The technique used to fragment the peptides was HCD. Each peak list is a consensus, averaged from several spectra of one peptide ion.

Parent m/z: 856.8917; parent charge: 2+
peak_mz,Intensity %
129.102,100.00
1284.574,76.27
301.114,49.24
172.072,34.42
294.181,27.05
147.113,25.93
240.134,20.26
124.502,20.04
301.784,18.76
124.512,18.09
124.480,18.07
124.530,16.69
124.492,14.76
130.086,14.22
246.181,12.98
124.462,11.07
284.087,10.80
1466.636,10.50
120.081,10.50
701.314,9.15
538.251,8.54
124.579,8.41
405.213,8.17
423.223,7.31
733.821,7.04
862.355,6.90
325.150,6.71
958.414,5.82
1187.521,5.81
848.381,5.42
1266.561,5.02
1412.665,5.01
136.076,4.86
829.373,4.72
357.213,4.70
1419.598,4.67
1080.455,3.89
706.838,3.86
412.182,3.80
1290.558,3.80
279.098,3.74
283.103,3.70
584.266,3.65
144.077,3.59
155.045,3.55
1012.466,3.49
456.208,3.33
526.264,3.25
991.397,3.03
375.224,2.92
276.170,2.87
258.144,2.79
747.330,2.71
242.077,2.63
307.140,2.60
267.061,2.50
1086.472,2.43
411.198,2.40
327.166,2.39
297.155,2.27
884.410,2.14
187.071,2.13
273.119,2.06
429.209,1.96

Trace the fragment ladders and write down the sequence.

Neutral precursor mass: 1711.769 Da, from m/z 856.8917 at charge 2+.

y ions, from the C-terminus, starting at water plus a proton (19.018):
y1 147.113: +128.095 = K
y2 294.181: +147.068 = F
y3 423.223: +129.042 = E
y4 538.251: +115.028 = D
y5 701.314: +163.063 = Y
y6 829.373: +128.059 = Q
y7 958.414: +129.041 = E
y8 1086.472: +128.058 = Q
y9 1187.521: +101.049 = T
y10 1284.574: +97.053 = P
y11 1412.665: +128.091 = K
Delta mass, final y ion to intact peptide (MH+): 300.11 = maybe H + Y, or N + W; order not shown

b ions, from the N-terminus, starting at a proton (1.007):
b2 172.072: +171.065 = maybe G + N; order not shown
b3 301.114: +129.042 = E
b4 429.209: +128.095 = K
b5 526.264: +97.055 = P
b? 884.410: +358.146 = an unread stretch
b? 1012.466: +128.056 = Q
b? 1290.558: +278.092 = maybe D + Y, or F + M, or M + M(+15.99); order not shown
b? 1419.598: +129.040 = E
From the end of the b ladder to the whole peptide (MH+, less water): 275.17 = maybe F + K; order not shown

So far the sequence reads [171.065]EKPTQEQYDEFK, with masses in place of the unread parts.

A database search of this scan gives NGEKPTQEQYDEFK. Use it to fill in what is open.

Gap 171.065 -> NG (171.064)
Whole peptide: calculated 1711.769 Da, measured 1711.769.

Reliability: 0.99
Annotated peaks:
mz,ion
147.11,y1
294.18,y2
423.22,y3
538.25,y4
701.31,y5
829.37,y6
958.41,y7
1086.47,y8
1187.52,y9
1284.57,y10
1412.67,y11
706.84,y11 2+
172.07,b2
301.11,b3
429.21,b4
526.26,b5
884.41,b8
1012.47,b9
1290.56,b11
1419.60,b12
129.10,y1-H2O
130.09,y1-NH3
276.17,y2-H2O
405.21,y3-H2O
1266.56,y10-H2O
155.05,b2-NH3
283.10,b3-H2O
284.09,b3-NH3
411.20,b4-H2O
412.18,b4-NH3
144.08,a2
273.12,a3
848.38,parent-NH3 2+
187.07,internal GE
240.13,internal EK-H2O
258.14,internal EK
279.10,internal YD
327.17,internal PTQ
456.21,internal PTQE
584.27,internal PTQEQ
747.33,internal PTQEQY
120.08,imm(F)
136.08,imm(Y)